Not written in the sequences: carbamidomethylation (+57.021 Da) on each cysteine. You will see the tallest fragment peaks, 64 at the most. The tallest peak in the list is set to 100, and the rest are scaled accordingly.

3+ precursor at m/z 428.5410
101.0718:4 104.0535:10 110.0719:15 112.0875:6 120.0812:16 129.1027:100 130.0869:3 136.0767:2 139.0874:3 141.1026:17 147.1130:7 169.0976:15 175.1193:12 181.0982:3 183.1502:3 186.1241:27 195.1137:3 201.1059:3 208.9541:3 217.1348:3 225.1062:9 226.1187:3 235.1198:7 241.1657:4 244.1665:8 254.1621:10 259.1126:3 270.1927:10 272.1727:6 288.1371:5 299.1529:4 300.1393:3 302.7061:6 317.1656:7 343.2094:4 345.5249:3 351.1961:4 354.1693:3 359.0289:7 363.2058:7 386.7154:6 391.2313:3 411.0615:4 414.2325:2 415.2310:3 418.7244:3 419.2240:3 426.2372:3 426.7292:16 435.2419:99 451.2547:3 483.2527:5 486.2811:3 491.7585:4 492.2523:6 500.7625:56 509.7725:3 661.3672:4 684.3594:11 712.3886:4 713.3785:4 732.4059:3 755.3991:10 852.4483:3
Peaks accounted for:
y_1 +R	175.1193
b_2 +GK	186.1241
b_3 +M	317.1656
b_4 +P	414.2325
y_6-H3PO4++	351.1961
y_7-H3PO4++	386.7154
y_8-H3PO4++	435.2419
y_9-H3PO4++	500.7625
b_2-NH3	169.0976
b_3-H2O	299.1529
b_3-NH3	300.1393
int PAG	226.1187
int PR	254.1621
Imm-M	104.0535
Imm-R-NH3	112.0875
Imm-F	120.0812
Proposed peptide: GKMPAGPRFS(+79.97)R (0.99)
Molecular formula: C52H87N18O16PS
Monoisotopic mass: 1282.6006 Da
Error: +0.5 ppm
Backbone bonds with an ion: 4 of 10
Order not fixed by the main ion series: G1-K2, A5-S10

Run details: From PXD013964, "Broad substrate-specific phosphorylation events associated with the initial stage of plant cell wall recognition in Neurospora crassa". Species of origin: Neurospora crassa. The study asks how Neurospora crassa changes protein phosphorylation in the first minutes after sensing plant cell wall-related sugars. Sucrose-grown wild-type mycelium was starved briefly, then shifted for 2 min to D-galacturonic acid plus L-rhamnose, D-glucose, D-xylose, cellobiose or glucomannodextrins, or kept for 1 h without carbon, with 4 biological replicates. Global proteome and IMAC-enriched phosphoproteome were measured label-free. Experimental condition: strain: FGSC 2489; genotype: wild type; medium: Vogel's salts, pre-grown on 2% sucrose; treatment: cellobiose; dose: 0.5%; time: 2 minute; extract: IMAC phosphopeptide enrichment. MS instrument: Q Exactive.